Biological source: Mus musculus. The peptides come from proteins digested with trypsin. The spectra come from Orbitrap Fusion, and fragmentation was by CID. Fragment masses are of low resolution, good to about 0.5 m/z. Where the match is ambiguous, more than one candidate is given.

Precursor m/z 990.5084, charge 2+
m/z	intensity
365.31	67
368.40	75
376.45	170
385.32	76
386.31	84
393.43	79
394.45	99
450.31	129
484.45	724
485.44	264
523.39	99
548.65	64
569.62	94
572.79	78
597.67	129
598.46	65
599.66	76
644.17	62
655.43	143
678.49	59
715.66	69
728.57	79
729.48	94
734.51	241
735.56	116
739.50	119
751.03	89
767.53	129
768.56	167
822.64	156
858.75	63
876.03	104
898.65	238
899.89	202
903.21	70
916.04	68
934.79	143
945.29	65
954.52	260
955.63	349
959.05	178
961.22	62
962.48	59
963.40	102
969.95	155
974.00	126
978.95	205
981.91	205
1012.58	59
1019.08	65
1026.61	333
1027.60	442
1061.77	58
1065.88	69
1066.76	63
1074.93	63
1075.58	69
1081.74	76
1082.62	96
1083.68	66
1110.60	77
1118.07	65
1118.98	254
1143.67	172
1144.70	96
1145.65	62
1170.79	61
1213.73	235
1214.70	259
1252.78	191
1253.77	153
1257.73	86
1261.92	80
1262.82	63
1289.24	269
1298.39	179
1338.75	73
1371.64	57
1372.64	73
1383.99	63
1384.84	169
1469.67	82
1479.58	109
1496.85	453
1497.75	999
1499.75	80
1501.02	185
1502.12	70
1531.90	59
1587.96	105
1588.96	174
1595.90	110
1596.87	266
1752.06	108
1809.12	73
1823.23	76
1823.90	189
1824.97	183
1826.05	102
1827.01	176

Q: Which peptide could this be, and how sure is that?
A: (+229.16)-YGFGLMQPEEDVPIR 0.99

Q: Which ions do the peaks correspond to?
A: a1 = 365.31; y3-NH3 = 368.40; y3 = 385.32; b1 = 393.43; b2 = 450.31; y4 = 484.45; y4 13C = 485.44; y5 = 599.66; y6 = 728.57; a5 = 739.50; b5 = 767.53; b6 = 898.65; y8 = 954.52; precursor-H2O^2+ = 981.91; b7 = 1026.61; y9 = 1082.62; y9 13C = 1083.68; y10 = 1213.73; b9 = 1252.78; b9 13C = 1253.77; b11 = 1496.85; y14 = 1587.96; b12 = 1595.90

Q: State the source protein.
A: Prostacyclin synthase (Ptgis, O35074), residues 482 to 496.